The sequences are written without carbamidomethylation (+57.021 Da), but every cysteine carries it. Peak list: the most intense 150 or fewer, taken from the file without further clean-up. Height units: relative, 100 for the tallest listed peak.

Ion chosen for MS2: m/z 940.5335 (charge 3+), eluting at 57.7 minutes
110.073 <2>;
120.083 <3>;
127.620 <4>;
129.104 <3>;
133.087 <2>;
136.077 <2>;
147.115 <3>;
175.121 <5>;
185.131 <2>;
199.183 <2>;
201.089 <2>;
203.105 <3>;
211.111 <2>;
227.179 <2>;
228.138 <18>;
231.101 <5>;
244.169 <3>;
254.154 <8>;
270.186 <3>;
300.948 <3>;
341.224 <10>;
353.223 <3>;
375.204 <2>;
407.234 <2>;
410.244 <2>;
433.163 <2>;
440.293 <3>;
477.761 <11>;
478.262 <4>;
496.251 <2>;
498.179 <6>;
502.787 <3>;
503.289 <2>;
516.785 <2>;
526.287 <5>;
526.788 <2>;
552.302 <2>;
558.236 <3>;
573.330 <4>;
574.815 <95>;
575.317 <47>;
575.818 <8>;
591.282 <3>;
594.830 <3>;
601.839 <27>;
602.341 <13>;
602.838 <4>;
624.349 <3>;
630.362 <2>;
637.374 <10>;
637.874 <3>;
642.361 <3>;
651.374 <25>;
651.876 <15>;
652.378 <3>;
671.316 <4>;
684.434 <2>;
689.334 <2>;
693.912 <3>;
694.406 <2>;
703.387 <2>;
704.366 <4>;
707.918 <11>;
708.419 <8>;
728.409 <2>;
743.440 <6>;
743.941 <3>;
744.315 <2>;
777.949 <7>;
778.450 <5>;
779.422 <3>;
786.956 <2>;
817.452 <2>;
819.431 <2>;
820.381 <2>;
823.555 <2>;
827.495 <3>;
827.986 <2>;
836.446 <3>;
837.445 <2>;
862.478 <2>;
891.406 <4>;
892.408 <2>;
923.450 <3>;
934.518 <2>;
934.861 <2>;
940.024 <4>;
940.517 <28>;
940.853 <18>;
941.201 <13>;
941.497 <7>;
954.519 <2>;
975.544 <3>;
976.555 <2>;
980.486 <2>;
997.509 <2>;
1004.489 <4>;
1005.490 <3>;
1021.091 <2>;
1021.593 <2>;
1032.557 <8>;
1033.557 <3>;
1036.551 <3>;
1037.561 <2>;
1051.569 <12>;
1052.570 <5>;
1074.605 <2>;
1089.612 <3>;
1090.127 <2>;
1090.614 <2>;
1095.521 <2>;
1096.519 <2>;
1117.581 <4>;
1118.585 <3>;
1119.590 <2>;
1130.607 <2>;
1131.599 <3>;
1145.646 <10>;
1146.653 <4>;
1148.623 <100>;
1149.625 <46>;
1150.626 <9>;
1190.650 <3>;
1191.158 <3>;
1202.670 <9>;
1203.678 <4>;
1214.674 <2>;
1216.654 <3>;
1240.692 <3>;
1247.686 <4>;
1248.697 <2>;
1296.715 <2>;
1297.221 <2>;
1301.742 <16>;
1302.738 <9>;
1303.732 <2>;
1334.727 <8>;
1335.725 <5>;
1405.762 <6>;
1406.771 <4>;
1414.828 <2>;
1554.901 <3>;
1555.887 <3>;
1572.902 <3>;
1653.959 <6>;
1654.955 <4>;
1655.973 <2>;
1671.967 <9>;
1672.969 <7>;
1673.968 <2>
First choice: VQIVSDHGPVIGVIASVPPHLLSEAER
P(correct): 99%
Modified residues: none; Chemical formula: C126H207N35O38; Precursor mass error: +15.8 ppm; Cleavages seen: 21 of 26; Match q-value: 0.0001; Measured neutral mass: 2818.579 Da; Order not fixed by the main ion series: V1-Q2, S5-D6, P9-V10, S23-E24, A25-E26
Assignments: 110.073 -> imm H | 175.121 -> y1 | 185.131 -> int. IA | 199.183 -> int. LL-CO | 201.089 -> int. EA | 211.111 -> b2-NH3 | 227.179 -> int. LL | 228.138 -> b2 | 254.154 -> int. GPV | 270.186 -> int. VIG | 341.224 -> b3 | 375.204 -> y3 | 440.293 -> b4 | 477.761 -> y8++ | 478.262 -> y8++ isotope | 516.785 -> b10++ | 526.287 -> y9++ | 526.788 -> y9++ isotope | 573.330 -> b11++ | 574.815 -> y10++ | 575.317 -> y10++ isotope | 575.818 -> y10++ 2nd isotope | 591.282 -> y5 | 601.839 -> b12++ | 602.341 -> b12++ isotope | 602.838 -> b12++ 2nd isotope | 624.349 -> y11++ | 642.361 -> b6 | 651.374 -> b13++ | 651.876 -> b13++ isotope | 652.378 -> b13++ 2nd isotope | 703.387 -> y13++ | 704.366 -> y6 | 707.918 -> b14++ | 708.419 -> b14++ isotope | 743.440 -> b15++ | 743.941 -> b15++ isotope | 777.949 -> b16-H2O++ | 778.450 -> b16-H2O++ isotope | 779.422 -> b7 | 786.956 -> b16++ | 817.452 -> y7 | 836.446 -> b8 | 837.445 -> b8 isotope | 954.519 -> y8 | 1021.091 -> y20++ | 1021.593 -> y20++ isotope | 1032.557 -> b10 | 1033.557 -> b10 isotope | 1051.569 -> y9 | 1052.570 -> y9 isotope | 1089.612 -> y21++ | 1130.607 -> y10-H2O | 1131.599 -> y10-NH3 | 1145.646 -> b11 | 1146.653 -> b11 isotope | 1148.623 -> y10 | 1149.625 -> y10 isotope | 1150.626 -> y10 2nd isotope | 1190.650 -> y23++ | 1191.158 -> y23++ isotope | 1202.670 -> b12 | 1203.678 -> b12 isotope | 1214.674 -> b24-NH3++ | 1247.686 -> y11 | 1248.697 -> y11 isotope | 1301.742 -> b13 | 1302.738 -> b13 isotope | 1303.732 -> b13 2nd isotope | 1334.727 -> y12 | 1335.725 -> y12 isotope | 1405.762 -> y13 | 1406.771 -> y13 isotope | 1414.828 -> b14 | 1554.901 -> b16-H2O | 1572.902 -> b16 | 1653.959 -> b17-H2O | 1654.955 -> b17-H2O isotope | 1671.967 -> b17 | 1672.969 -> b17 isotope | 1673.968 -> b17 2nd isotope

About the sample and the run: Protein digestion was performed with trypsin. Instrument: Q Exactive HF-X; fragmentation: HCD.